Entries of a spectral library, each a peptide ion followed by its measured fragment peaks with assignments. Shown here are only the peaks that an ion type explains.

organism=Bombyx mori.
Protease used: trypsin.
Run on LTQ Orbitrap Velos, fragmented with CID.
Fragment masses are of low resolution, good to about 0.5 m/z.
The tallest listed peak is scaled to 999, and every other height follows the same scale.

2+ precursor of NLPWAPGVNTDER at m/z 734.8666
304.4	52	y2
493.4	69	b4-H2O
520.3	89	y4
565.3	245	b5-NH3
566.4	90	b5-NH3 13C
582.4	568	b5
583.3	164	b5 13C
621.3	275	y11++
725.9	61	precursor-H2O++
835.4	63	b8
887.5	999	y8
958.6	319	y9
959.6	46	y9 13C
1144.7	89	y10
1165.6	107	b11
1241.7	269	y11
1242.8	263	y11 13C
How sure: 99%

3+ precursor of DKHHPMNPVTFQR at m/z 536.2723
226.1	92	b2-H2O
363.3	163	b3-H2O
364.8	130	b6-H2O++
373.8	109	b6++
374.4	80	y6++
431.0	157	b7++
450.4	326	y3
479.3	54	b8++
490.3	66	a4
518.3	814	b4
519.3	227	b4 13C
551.3	999	y4
552.4	225	y4 13C
650.4	167	y5
651.3	79	y5 13C
747.5	672	y6
748.6	312	y6 13C
860.5	183	b7
861.5	265	y7
862.6	109	y7 13C
How sure: 99%

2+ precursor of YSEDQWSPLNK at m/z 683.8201
223.2	36	a2
251.2	35	b2
261.2	130	y2
362.3	74	b3-H2O
454.3	47	y4-NH3
471.4	915	y4
472.5	123	y4 13C
495.3	170	b4
540.4	43	y5-H2O
541.3	136	y5-NH3
558.4	999	y5
559.4	153	y5 13C
605.3	84	b5-H2O
623.3	159	b5
744.5	456	y6
745.5	153	y6 13C
781.5	45	a6
791.5	75	b6-H2O
809.4	241	b6
810.5	44	b6 13C
855.6	38	y7-NH3
872.6	162	y7
873.6	61	y7 13C
878.4	191	b7-H2O
896.5	244	b7
897.5	94	b7 13C
970.6	39	y8-NH3
987.6	241	y8
988.6	97	y8 13C
1088.7	33	b9-H2O
1106.7	103	b9
1116.7	167	y9
1117.7	95	y9 13C
1203.6	135	y10 or b10-NH3
1220.6	56	b10
How sure: 99%

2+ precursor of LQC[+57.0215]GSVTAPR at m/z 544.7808
225.2	124	b2-NH3
242.1	182	b2
272.2	138	y2
343.4	107	y3
402.3	148	b3
442.3	31	b4-NH3
444.4	211	y4
526.3	135	y5-NH3
630.5	102	y6
645.3	58	b6
687.5	238	y7
688.5	72	y7 13C
728.6	86	b7-H2O
746.6	70	b7
799.6	46	b8-H2O
817.6	36	b8
847.6	999	y8
848.7	322	y8 13C
How sure: 99%

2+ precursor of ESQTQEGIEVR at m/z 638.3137
274.3	171	y2
403.3	999	y3
404.2	246	y3 13C
428.2	238	b4-H2O
516.4	222	y4
556.3	358	b5-H2O
573.5	752	y5
685.3	524	b6-H2O
702.5	898	y6
703.5	419	y6 13C
742.4	112	b7-H2O
830.6	255	y7
873.5	207	b8
931.6	228	y8
How sure: 99%

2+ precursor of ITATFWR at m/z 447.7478
175.1	42	y1
187.2	177	a2
197.2	83	b2-H2O
215.1	402	b2
361.3	102	y2
387.3	57	b4
439.0	116	precursor-H2O++
508.2	176	y3
516.4	55	b5-H2O
609.4	258	y4
680.4	999	y5
681.4	380	y5 13C
781.4	291	y6
782.4	65	y6 13C
How sure: 99%